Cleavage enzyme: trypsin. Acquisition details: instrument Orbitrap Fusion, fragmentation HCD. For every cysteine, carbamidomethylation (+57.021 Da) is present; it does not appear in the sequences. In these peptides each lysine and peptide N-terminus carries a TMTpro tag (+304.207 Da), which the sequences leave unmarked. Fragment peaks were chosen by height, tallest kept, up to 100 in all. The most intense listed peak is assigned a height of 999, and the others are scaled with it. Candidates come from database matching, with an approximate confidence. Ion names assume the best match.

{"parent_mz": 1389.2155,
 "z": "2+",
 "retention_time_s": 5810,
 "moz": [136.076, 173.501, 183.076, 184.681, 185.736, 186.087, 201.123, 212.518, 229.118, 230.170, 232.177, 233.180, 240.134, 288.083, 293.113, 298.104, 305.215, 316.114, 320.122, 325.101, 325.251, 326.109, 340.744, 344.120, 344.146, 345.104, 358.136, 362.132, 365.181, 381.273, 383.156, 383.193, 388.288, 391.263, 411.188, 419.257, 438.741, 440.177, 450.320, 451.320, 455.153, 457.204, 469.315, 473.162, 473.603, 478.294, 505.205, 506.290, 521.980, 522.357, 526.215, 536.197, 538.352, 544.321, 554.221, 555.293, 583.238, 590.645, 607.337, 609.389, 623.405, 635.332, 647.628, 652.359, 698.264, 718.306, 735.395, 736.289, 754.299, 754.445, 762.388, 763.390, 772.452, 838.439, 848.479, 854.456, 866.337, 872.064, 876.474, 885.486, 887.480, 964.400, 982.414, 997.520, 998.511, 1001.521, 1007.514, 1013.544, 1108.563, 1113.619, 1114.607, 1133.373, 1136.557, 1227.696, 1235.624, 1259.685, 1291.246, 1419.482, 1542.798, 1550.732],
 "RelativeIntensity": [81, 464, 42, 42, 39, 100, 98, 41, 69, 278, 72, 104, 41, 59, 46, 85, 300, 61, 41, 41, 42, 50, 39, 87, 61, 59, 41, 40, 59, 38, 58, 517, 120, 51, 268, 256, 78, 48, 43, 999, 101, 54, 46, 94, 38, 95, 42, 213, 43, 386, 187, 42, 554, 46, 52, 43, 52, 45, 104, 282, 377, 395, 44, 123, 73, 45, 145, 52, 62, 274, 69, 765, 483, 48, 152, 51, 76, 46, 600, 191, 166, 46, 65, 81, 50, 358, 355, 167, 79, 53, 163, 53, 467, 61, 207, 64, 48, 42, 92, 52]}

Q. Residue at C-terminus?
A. The residue is lysine (K).

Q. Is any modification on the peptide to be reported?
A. No.

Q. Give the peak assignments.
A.
451.320 → y1+ +K
538.352 → y2+ +S
609.389 → y3+ +A
772.452 → y4+ +Y
887.480 → y5+ +D
1001.521 → y6+ +N
1114.607 → y7+ +I
1227.696 → y8+ +L
1542.798 → y11+ +GEE
419.257 → b1+ +N
506.290 → b2+ +S
635.332 → b3+ +E
763.390 → b4+ +Q
876.474 → b5+ +I
1007.514 → b6+ +M
1136.557 → b7+ +E
1235.624 → b8+ +V
1550.732 → b11+ +GEE
754.445 → y4-H2O+
391.263 → a1+
478.294 → a2+
607.337 → a3+
735.395 → a4+
848.479 → a5+
1108.563 → a7+
201.123 → internal EV-CO
229.118 → internal EV
298.104 → internal GEE-H2O
316.114 → internal GEE
136.076 → Imm-Y
305.215 → intact tag

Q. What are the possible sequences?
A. NSEQIMEVGEELINDYASK [very strong, 99%]

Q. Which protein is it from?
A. ER membrane protein complex subunit 2 (Emc2, B0BNG0), residues 29 to 47.

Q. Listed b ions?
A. b1, b2, b3, b4, b5, b6, b7, b8 and b11.

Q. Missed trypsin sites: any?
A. The peptide contains none.